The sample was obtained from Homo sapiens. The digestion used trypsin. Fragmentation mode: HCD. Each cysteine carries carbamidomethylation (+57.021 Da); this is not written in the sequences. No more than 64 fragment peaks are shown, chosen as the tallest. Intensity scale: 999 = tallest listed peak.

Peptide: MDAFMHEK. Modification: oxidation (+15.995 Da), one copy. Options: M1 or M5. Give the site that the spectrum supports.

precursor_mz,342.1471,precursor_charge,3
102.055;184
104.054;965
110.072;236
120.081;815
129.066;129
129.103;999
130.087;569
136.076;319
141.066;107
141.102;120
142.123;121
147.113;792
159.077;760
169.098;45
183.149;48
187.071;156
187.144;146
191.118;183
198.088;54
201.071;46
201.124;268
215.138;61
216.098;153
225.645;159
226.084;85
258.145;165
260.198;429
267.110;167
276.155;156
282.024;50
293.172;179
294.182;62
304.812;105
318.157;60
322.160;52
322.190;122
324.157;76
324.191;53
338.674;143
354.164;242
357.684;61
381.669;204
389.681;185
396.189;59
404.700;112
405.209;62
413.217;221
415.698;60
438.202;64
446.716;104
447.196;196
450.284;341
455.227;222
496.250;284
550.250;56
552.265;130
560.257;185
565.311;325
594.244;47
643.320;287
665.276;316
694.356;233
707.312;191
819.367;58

M5 is the site: MDAFM(ox)HEK. Localization to M5 is in line with y5(2+) at 354.164, y7(2+) at 447.196 and y5 at 707.312; localization to M1 is not.

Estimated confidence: 99%
Fragment assignments:
y1-18: 129.103
immonium M: 104.054
immonium F: 120.081
y1: 147.113
y1-17: 130.087
y5-64: 643.320
y4-64: 496.250
y5(2+): 354.164
immonium H: 110.072
y3: 413.217
y7(2+): 447.196
y5: 707.312
y4: 560.257
y6(2+): 389.681
immonium E: 102.055
y2-18: 258.145
y2: 276.155
y6-64(2+): 357.684
y3-17: 396.189